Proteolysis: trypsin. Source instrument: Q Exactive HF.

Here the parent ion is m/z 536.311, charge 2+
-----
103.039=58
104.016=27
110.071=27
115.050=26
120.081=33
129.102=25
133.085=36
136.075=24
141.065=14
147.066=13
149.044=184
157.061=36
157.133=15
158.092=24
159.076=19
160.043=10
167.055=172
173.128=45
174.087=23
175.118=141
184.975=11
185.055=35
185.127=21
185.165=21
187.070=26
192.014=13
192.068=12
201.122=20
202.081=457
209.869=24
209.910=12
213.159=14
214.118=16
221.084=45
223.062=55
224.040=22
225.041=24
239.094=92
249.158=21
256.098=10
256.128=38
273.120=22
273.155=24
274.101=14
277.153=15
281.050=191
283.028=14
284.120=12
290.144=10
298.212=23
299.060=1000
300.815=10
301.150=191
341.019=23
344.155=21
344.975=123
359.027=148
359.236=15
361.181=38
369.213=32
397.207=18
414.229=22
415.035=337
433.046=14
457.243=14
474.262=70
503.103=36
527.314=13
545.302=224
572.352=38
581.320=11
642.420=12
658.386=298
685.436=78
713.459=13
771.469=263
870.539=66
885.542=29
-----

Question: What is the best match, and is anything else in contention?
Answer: SNVLLAIADR, probability 99%

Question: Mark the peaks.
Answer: 175.118: y1, 290.144: y2, 361.181: y3, 474.262: y4, 545.302: y5, 273.155: y5++, 658.386: y6, 771.469: y7, 870.539: y8, 202.081: b2, 301.150: b3, 414.229: b4, 527.314: b5, 158.092: y1-NH3, 273.120: y2-NH3, 344.155: y3-NH3, 457.243: y4-NH3, 185.055: b2-NH3, 284.120: b3-NH3, 397.207: b4-NH3, 174.087: a2, 298.212: int(LLA)

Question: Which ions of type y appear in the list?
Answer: y1, y2, y3, y4, y5, y6, y7 and y8.

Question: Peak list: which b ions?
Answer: b2, b3, b4 and b5.